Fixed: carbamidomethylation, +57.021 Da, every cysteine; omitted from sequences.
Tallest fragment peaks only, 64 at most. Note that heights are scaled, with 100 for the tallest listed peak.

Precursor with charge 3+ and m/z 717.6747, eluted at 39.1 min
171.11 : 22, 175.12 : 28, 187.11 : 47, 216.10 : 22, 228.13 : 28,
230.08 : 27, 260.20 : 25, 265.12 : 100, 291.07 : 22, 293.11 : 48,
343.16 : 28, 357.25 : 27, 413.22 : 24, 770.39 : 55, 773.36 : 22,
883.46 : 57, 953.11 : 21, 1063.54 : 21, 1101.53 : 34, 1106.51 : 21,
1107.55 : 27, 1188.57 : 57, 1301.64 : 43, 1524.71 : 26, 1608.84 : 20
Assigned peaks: y1+ +R 175.12, y3+ +HT 413.22, y6+ +DEL 770.39, y7+ +L 883.46, y9+ +SM 1101.53, y10+ +S 1188.57, y11+ +L 1301.64, b2+ +YE 293.11, a2+ 265.12, int NT 216.10, int LN 228.13, int ND 230.08, int NDL 343.16
ID: YENDLNTLSSMLDELHTR
Confidence: 0.90
PTMs: none
Molecular formula: C90H143N25O34S
Calculated monoisotopic mass: 2149.9950 Da
Bond coverage: 8 of 17
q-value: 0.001
Measured neutral mass: 2150.002 Da
Stretches of unproven order: Y1-E2, N3-T7, S10-M11, D13-L15, H16-T17

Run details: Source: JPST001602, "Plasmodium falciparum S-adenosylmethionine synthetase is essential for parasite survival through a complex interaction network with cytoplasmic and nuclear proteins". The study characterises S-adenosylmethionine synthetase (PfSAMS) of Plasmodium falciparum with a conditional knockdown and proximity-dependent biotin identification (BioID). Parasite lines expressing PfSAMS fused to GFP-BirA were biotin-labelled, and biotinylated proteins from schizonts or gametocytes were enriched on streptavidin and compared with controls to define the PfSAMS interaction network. Sample details: organism: Plasmodium falciparum; strain: NF54; extract: streptavidin pull-down of biotinylated proteins; method: nanoLC-MS/MS Orbitrap Exploris 480 DDA positive mode. Protein cleavage by trypsin. The peptide ions were fragmented by HCD.